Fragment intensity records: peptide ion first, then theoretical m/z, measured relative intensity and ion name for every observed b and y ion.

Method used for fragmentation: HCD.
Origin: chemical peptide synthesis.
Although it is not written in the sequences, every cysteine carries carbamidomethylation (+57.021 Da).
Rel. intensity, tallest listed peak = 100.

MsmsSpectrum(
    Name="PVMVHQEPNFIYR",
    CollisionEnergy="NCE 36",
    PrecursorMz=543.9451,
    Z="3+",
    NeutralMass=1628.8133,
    data=[(175.119, 20, "y1"), (197.128, 22, "b2"), (282.652, 3, "b5++"), (328.169, 17, "b3"), (338.182, 18, "y2"), (346.681, 15, "b6++"), (405.219, 6, "y6++"), (411.202, 4, "b7++"), (427.237, 11, "b4"), (451.266, 16, "y3"), (516.750, 2, "b9++"), (564.296, 13, "b5"), (598.335, 20, "y4"), (602.299, 22, "y9++"), (692.355, 4, "b6"), (712.378, 22, "y5"), (717.353, 2, "y11++"), (766.888, 2, "y12++"), (809.430, 100, "y6"), (821.397, 5, "b7"), (938.473, 26, "y7"), (1032.493, 3, "b9"), (1066.532, 34, "y8"), (1203.591, 9, "y9")]
)

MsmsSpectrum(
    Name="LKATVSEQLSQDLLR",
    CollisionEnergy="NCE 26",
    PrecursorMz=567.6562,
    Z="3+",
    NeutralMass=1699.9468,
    data=[(175.119, 9, "y1"), (242.186, 9, "b2"), (258.661, 1, "y4++"), (288.203, 8, "y2"), (300.689, 1, "b6++"), (313.223, 2, "b3"), (322.690, 5, "y5++"), (365.211, 5, "b7++"), (366.206, 15, "y6++"), (401.287, 10, "y3"), (414.271, 3, "b4"), (422.748, 8, "y7++"), (429.240, 19, "b8++"), (485.782, 6, "b9++"), (486.777, 5, "y8++"), (513.340, 12, "b5"), (516.314, 33, "y4"), (529.298, 6, "b10++"), (551.299, 1, "y9++"), (593.327, 1, "b11++"), (594.815, 2, "y10++"), (600.372, 5, "b6"), (644.373, 40, "y5"), (650.841, 3, "b12++"), (694.873, 1, "y12++"), (707.383, 1, "b13++"), (729.414, 11, "b7"), (731.405, 100, "y6"), (763.925, 1, "b14++"), (794.439, 2, "y14++"), (844.489, 29, "y7"), (857.473, 32, "b8"), (970.557, 7, "b9"), (972.547, 4, "y8"), (1057.589, 2, "b10"), (1101.590, 1, "y9"), (1188.622, 1, "y10"), (1300.674, 1, "b12"), (1413.758, 1, "b13")]
)

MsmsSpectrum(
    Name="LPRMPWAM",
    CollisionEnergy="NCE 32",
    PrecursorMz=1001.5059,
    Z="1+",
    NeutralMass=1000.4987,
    data=[(211.144, 9, "b2"), (367.245, 93, "b3"), (498.286, 70, "b4"), (504.228, 100, "y4"), (635.268, 23, "y5"), (781.418, 13, "b6"), (791.369, 63, "y6"), (852.455, 42, "b7"), (888.422, 33, "y7")]
)

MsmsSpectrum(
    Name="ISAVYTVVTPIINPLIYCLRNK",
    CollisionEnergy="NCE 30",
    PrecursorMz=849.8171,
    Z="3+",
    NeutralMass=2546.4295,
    data=[(147.113, 9, "y1"), (201.123, 34, "b2"), (261.156, 10, "y2"), (272.160, 28, "b3"), (371.229, 23, "b4"), (417.257, 9, "y3"), (588.832, 8, "y9++"), (690.372, 12, "y5"), (702.395, 17, "y11++"), (734.408, 10, "b7"), (807.463, 100, "y13++"), (853.435, 28, "y6"), (857.987, 61, "y14++"), (907.521, 42, "y15++"), (957.056, 18, "y16++"), (1007.580, 33, "y17++"), (1089.111, 25, "y18++"), (1176.656, 54, "y9"), (1290.699, 39, "y10"), (1613.920, 32, "y13")]
)

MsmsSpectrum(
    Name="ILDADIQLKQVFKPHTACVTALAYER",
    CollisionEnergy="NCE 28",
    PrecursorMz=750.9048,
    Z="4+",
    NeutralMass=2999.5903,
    data=[(175.119, 5, "y1"), (227.175, 22, "b2"), (342.202, 5, "b3"), (467.225, 4, "y3"), (528.266, 2, "b5"), (538.262, 9, "y4"), (651.346, 7, "y5"), (693.707, 2, "b18+++"), (696.340, 3, "y12++"), (722.383, 5, "y6"), (726.729, 2, "b19+++"), (744.737, 6, "y19+++"), (744.867, 6, "y13++"), (808.914, 3, "y14++"), (823.431, 7, "y7"), (825.118, 7, "y21+++"), (863.460, 6, "y22+++"), (882.448, 3, "y15++"), (887.139, 10, "y23+++"), (922.499, 7, "y8"), (925.481, 100, "y24+++"), (963.176, 27, "y25+++"), (996.012, 5, "y17++"), (1060.059, 4, "y18++"), (1082.530, 5, "y9")]
)

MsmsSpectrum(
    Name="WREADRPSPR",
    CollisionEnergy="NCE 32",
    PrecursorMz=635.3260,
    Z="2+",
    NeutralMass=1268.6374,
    data=[(175.119, 11, "y1"), (343.188, 7, "b2"), (456.257, 23, "y4"), (472.230, 6, "b3"), (542.286, 5, "y9++"), (548.270, 9, "b9++"), (612.358, 66, "y5"), (658.294, 100, "b5"), (927.464, 5, "y8")]
)

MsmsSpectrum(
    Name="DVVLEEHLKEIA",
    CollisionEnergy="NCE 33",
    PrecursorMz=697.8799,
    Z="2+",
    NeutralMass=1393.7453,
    data=[(203.139, 13, "y2"), (215.103, 100, "b2"), (314.171, 50, "b3"), (332.182, 1, "y3"), (355.713, 1, "y6++"), (420.235, 1, "y7++"), (427.255, 5, "b4"), (460.277, 9, "y4"), (484.756, 1, "y8++"), (541.298, 5, "y9++"), (556.298, 2, "b5"), (573.361, 3, "y5"), (590.832, 4, "y10++"), (596.814, 8, "b10++"), (640.366, 1, "y11++"), (653.356, 2, "b11++"), (685.340, 1, "b6"), (710.420, 4, "y6"), (822.399, 4, "b7"), (839.462, 3, "y7"), (935.483, 4, "b8"), (968.505, 4, "y8"), (1063.578, 3, "b9"), (1081.589, 5, "y9"), (1180.657, 1, "y10"), (1192.621, 1, "b10")]
)

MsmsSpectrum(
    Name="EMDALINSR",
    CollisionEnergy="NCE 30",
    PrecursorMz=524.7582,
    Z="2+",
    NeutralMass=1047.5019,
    data=[(175.119, 6, "y1"), (261.090, 6, "b2"), (262.151, 7, "y2"), (301.685, 1, "y5++"), (337.203, 1, "y6++"), (376.117, 5, "b3"), (376.194, 53, "y3"), (447.154, 4, "b4"), (489.278, 100, "y4"), (560.238, 2, "b5"), (602.362, 61, "y5"), (673.399, 31, "y6"), (788.426, 68, "y7"), (919.467, 2, "y8")]
)

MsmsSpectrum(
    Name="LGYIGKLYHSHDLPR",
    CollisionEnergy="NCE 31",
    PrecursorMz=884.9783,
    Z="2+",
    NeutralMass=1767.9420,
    data=[(171.113, 5, "b2"), (175.119, 14, "y1"), (272.172, 39, "y2"), (334.176, 87, "b3"), (385.256, 100, "y3"), (447.260, 10, "b4"), (500.283, 16, "y4"), (504.282, 8, "b5"), (512.752, 3, "y8++"), (569.294, 4, "y9++"), (632.377, 17, "b6"), (633.341, 14, "y10++"), (637.342, 22, "y5"), (661.852, 44, "y11++"), (692.854, 2, "b12++"), (718.394, 35, "y12++"), (724.374, 53, "y6"), (745.461, 37, "b7"), (749.396, 3, "b13++"), (799.926, 18, "y13++"), (828.436, 21, "y14++"), (861.433, 73, "y7"), (908.524, 18, "b8"), (1024.496, 89, "y8"), (1045.583, 17, "b9"), (1132.615, 7, "b10"), (1137.580, 71, "y9"), (1265.675, 14, "y10"), (1269.674, 3, "b11"), (1322.696, 58, "y11"), (1384.701, 29, "b12"), (1435.781, 9, "y12"), (1497.785, 9, "b13"), (1594.838, 3, "b14")]
)

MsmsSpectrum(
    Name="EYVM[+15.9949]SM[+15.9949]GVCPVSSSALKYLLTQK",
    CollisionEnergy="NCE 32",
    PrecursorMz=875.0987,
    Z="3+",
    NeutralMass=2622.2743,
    data=[(147.113, 24, "y1"), (275.171, 19, "y2"), (293.113, 100, "b2"), (376.219, 50, "y3"), (392.182, 41, "b3"), (447.276, 5, "y7++"), (489.303, 30, "y4"), (539.217, 13, "b4"), (539.337, 7, "y9++"), (582.853, 5, "y10++"), (602.387, 21, "y5"), (626.369, 5, "y11++"), (669.885, 27, "y12++"), (719.419, 7, "y13++"), (765.451, 51, "y6"), (767.946, 95, "y14++"), (847.961, 95, "y15++"), (893.545, 30, "y7"), (897.495, 9, "y16++"), (926.006, 42, "y17++"), (999.524, 18, "y18++"), (1006.630, 21, "y8"), (1043.040, 41, "y19++"), (1077.667, 11, "y9"), (1089.405, 5, "b9"), (1116.557, 13, "y20++"), (1164.699, 19, "y10"), (1251.731, 24, "y11"), (1338.763, 61, "y12"), (1437.831, 7, "y13"), (1534.884, 59, "y14"), (1694.915, 18, "y15")]
)

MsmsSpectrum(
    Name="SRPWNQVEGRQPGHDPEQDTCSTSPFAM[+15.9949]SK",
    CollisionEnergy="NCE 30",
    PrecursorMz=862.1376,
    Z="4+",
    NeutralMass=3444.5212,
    data=[(147.113, 5, "y1"), (234.145, 7, "y2"), (348.673, 7, "y6++"), (381.180, 11, "y3"), (392.189, 7, "y7++"), (452.217, 6, "y4"), (582.280, 21, "b15+++"), (605.807, 7, "b10++"), (614.631, 5, "b16+++"), (657.645, 22, "b17+++"), (669.837, 5, "b11++"), (696.339, 39, "y6"), (700.332, 16, "b18+++"), (738.674, 43, "b19+++"), (746.874, 11, "b13++"), (772.356, 21, "b20+++"), (783.371, 20, "y7"), (815.403, 29, "b14++"), (817.022, 17, "y22+++"), (825.700, 12, "b21+++"), (851.358, 11, "y15++"), (854.711, 8, "b22+++"), (872.917, 100, "b15++"), (884.418, 18, "y8"), (971.450, 20, "y9"), (985.964, 17, "b17++"), (1107.507, 15, "b19++"), (1131.481, 15, "y10")]
)

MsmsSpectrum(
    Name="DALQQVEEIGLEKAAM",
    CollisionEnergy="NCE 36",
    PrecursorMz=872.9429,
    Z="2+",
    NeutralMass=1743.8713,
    data=[(150.058, 30, "y1"), (187.071, 82, "b2"), (221.095, 17, "y2"), (292.133, 4, "y3"), (300.155, 100, "b3"), (420.228, 70, "y4"), (428.214, 39, "b4"), (549.270, 32, "y5"), (556.273, 38, "b5"), (595.310, 4, "y11++"), (655.341, 21, "b6"), (662.354, 10, "y6"), (719.376, 44, "y7"), (784.384, 8, "b7"), (832.460, 17, "y8"), (913.426, 9, "b8"), (961.502, 11, "y9"), (1026.510, 6, "b9"), (1083.532, 2, "b10"), (1090.545, 22, "y10"), (1189.613, 18, "y11"), (1317.672, 9, "y12"), (1445.730, 2, "y13")]
)